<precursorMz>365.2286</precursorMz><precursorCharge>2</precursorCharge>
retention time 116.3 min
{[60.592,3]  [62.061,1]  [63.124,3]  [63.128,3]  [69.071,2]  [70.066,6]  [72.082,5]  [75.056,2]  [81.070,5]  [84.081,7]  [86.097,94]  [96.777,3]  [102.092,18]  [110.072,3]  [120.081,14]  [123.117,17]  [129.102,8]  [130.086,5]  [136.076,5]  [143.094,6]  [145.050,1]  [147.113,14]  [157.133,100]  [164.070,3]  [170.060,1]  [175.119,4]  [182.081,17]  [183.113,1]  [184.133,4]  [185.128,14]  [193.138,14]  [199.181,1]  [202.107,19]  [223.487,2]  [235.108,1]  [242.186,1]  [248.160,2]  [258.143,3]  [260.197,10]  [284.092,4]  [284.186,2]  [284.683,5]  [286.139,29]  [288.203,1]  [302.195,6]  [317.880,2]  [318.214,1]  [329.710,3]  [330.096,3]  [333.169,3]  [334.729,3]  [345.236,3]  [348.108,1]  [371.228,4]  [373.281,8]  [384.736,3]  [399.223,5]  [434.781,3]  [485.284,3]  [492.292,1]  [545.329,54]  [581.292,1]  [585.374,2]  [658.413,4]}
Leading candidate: AIGDLLK
P(correct): 0.95
Modified residues: none; Molecular formula: C33H60N8O10; Calculated mass: 728.4432 Da; Precursor error: -0.8 ppm; Matched intensity: 62%; Bond coverage: 5 of 6; Neutral mass: 728.443 Da; Residues the ladder does not order: G3-D4
Interpreted peaks:
- K-NH3 immonium, 84.081
- L/I immonium, 86.097
- y1-H2O, 129.102
- y1-NH3, 130.086
- y1, 147.113
- a2, 157.133
- b2, 185.128
- y2-H2O, 242.186
- y2, 260.197
- IGD internal, 286.139
- y6^2, 329.710
- y3, 373.281
- IGDL internal, 399.223
- y5, 545.329
- y6, 658.413

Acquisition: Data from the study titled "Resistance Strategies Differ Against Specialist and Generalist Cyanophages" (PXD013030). The sample: organism: Synechococcus; treatment: cyanophage infection. The digesting enzyme was trypsin. The mass spectrometer used was Q Exactive, with HCD as the fragmentation method.